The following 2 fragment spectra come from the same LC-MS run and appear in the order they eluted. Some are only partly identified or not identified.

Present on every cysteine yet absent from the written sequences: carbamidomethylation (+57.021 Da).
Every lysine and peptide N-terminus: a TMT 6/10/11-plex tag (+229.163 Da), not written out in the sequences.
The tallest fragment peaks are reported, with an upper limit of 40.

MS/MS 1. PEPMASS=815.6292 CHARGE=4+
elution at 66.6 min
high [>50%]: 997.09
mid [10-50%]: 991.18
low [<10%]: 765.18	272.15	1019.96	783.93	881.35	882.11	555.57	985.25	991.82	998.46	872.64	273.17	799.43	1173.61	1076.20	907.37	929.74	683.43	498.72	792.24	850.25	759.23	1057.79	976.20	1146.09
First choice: unassigned

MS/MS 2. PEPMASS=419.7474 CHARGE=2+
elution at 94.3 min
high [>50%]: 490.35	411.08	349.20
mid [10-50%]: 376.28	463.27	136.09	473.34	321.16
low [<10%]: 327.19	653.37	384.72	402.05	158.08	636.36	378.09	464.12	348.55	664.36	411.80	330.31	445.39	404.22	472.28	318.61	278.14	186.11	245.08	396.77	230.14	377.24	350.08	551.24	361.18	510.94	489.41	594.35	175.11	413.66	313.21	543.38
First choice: not identified

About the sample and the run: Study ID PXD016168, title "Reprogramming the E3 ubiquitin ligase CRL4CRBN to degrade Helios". The biological source of the sample is Homo sapiens. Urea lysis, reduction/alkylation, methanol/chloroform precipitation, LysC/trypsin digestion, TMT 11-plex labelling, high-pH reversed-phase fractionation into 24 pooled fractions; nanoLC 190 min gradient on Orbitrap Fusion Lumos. Conditions of this sample: run type: fraction series; strain: Jurkat; material: cells; health: T-cell acute lymphoblastic leukemia cell line; time: 4 hours; tmt channels: vehicle (DMSO) x3, ALV1 1 µM, ALV2 1 µM; fraction: 7. Proteolysis was carried out with trypsin. These are CID spectra acquired on Orbitrap Fusion Lumos. The fragment scans are low resolution (about ±0.5 m/z).